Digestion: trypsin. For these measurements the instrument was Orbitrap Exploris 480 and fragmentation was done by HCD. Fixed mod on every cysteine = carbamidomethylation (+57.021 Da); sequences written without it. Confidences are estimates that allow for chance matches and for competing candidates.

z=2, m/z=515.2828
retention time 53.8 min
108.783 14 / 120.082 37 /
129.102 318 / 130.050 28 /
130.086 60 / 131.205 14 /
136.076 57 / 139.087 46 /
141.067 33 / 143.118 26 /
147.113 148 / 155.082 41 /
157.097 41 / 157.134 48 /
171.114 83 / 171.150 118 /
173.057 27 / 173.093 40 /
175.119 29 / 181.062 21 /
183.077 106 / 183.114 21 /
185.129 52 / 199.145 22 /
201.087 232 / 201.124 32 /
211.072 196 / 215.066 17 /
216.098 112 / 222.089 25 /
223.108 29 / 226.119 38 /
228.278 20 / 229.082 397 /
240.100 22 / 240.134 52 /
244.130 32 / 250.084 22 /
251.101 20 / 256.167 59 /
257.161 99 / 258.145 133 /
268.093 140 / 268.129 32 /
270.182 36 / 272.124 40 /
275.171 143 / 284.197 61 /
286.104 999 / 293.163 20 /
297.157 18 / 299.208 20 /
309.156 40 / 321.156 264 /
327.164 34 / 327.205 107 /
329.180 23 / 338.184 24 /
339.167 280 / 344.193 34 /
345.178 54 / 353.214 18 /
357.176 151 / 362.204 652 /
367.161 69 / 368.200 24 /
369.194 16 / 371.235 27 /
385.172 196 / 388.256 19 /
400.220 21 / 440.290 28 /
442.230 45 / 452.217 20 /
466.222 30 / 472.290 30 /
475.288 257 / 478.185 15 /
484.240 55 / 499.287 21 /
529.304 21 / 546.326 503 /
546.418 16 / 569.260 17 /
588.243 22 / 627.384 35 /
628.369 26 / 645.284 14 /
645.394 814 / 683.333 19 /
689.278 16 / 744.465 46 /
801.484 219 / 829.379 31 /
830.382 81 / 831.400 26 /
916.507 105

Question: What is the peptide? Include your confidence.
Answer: [Acetyl]-ADGVVAISQK
Certainty: probable

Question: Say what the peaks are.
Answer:
129.102  y1-H2O+
130.086  y1-NH3+
143.118  internal-VA-CO
147.113  y1+
157.097  internal-GV
157.134  internal-AI-CO
171.114  internal-VA
171.150  internal-VV-CO
173.057  internal-DG
183.114  internal-IS-H2O
185.129  internal-AI
199.145  internal-VV
201.087  a2+
201.124  internal-IS
211.072  b2-H2O+
216.098  internal-SQ
229.082  b2+
256.167  internal-GVV
257.161  y2-H2O+
258.145  y2-NH3+
268.093  b3-H2O+
270.182  internal-VVA
272.124  internal-DGV
275.171  y2+
284.197  internal-VAI
286.104  b3+
327.205  internal-GVVA
329.180  internal-ISQ
344.193  y3-H2O+
345.178  y3-NH3+
357.176  a4+
362.204  y3+
367.161  b4-H2O+
385.172  b4+
400.220  internal-AISQ
475.288  y4+
484.240  b5+
529.304  y5-NH3+
546.326  y5+
627.384  y6-H2O+
628.369  y6-NH3+
645.394  y6+
744.465  y7+
801.484  y8+
916.507  y9+

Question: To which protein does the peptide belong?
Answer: Apolipophorins (A0A8R2AHC4), residues 435 to 444 (other genes whose proteins hold it: 2).

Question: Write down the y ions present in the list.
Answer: y1, y2, y3, y4, y5, y6, y7, y8 and y9.